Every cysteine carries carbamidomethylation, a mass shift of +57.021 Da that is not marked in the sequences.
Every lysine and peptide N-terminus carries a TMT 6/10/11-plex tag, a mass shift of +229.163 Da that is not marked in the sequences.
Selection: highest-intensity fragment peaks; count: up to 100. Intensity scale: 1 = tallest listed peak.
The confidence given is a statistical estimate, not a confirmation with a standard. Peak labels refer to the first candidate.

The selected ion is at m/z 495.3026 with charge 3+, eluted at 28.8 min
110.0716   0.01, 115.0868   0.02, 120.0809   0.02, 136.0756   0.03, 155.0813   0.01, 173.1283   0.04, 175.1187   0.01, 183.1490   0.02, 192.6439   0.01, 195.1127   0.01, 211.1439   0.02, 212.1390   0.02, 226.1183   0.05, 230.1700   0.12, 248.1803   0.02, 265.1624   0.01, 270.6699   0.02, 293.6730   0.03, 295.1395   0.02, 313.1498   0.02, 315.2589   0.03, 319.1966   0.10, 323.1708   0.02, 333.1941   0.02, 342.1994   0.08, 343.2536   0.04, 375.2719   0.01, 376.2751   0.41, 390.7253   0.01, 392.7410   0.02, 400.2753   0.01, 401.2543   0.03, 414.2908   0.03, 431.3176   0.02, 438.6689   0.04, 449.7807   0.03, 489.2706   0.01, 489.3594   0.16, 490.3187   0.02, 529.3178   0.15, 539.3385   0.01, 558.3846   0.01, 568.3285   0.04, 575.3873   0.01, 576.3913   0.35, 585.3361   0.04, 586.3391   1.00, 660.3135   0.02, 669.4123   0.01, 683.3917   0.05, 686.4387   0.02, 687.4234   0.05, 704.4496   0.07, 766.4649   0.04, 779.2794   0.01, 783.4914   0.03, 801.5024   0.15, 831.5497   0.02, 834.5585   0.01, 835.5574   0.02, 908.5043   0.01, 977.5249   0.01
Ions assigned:
GP internal 155.0813
PP internal 195.1127
PQ internal 226.1183
tag ion 230.1700
PQS-H2O internal 295.1395
PQS internal 313.1498
a1 315.2589
y7^3+ 319.1966
PPQ internal 323.1708
b1 343.2536
y1 376.2751
y5-NH3^2+ 392.7410
y5^2+ 401.2543
b2 414.2908
y6^2+ 449.7807
y2 489.3594
b3 529.3178
y3-H2O 558.3846
b4-H2O 568.3285
y3 576.3913
b4 586.3391
b5 683.3917
y4-H2O 686.4387
y4-NH3 687.4234
y4 704.4496
y5-H2O 783.4914
y5 801.5024
b7 908.5043
b8-H2O 977.5249
Leading candidate: IADGPPQSIK, probability 0.99
Formula: C61[13C]8H116N14[15N]2O19; Calculated mass: 1482.8812 Da; Error: +3.2 ppm; Bonds covered: 9 of 9; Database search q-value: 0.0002; Source protein: ABC transporter ATP-binding protein (DQK91_13010, A0A6P1ZGD5); Position in protein: 238-247; Neutral mass: 1482.886 Da; Order not fixed by the main ion series: none

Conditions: The sample derives from Oceanidesulfovibrio marinus. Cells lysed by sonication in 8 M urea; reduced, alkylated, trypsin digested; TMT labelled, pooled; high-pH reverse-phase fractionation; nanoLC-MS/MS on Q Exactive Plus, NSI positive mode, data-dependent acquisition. Conditions of this sample: run type: fraction series; strain: CS1; material: cells. Digestion protease: trypsin. Mass spectrometer: Q Exactive Plus. Fragmentation method: HCD.